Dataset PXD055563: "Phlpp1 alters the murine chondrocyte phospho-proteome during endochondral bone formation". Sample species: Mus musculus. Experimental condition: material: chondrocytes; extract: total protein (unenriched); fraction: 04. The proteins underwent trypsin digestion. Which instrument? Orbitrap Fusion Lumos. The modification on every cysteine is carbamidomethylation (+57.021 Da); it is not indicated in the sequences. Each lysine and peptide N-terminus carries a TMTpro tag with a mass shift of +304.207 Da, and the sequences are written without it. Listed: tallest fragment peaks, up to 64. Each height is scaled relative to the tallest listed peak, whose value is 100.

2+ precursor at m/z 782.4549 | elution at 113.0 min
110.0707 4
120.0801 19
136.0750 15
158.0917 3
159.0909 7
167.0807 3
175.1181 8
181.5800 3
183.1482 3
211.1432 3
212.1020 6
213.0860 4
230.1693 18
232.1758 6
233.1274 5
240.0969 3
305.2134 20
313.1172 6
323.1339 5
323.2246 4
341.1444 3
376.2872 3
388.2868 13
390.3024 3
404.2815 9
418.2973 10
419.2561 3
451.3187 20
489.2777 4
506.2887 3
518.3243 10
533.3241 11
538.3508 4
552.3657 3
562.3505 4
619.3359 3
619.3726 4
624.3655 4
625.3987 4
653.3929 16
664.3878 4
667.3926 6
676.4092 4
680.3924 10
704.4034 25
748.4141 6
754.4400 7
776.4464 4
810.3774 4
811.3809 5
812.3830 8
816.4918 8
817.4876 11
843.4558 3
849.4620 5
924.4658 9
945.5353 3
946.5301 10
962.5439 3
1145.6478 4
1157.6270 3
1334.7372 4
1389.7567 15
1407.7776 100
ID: NSLETLLGSIGR (prob. 0.90)
Mods: only the fixed ones | Chemical formula: C61[13C]7H119N17[15N]2O22 | Theoretical neutral mass: 1562.8953 Da | Error: -0.0 ppm | Intensity explained: 14% | Cleavages seen: 8 of 11 | From protein: COMM domain-containing protein 3 (Commd3, Q63829) | Location: 109-120 | Neutral mass: 1562.895 Da
Labelled peaks: 158.09: y1-NH3+, 175.12: y1+, 305.21: tag ion, 419.26: b1+, 489.28: y5+, 506.29: b2+, 619.37: b3+, 748.41: b4+, 816.49: y8+, 849.46: b5+, 945.54: y9+, 962.54: b6+, 1145.65: y11+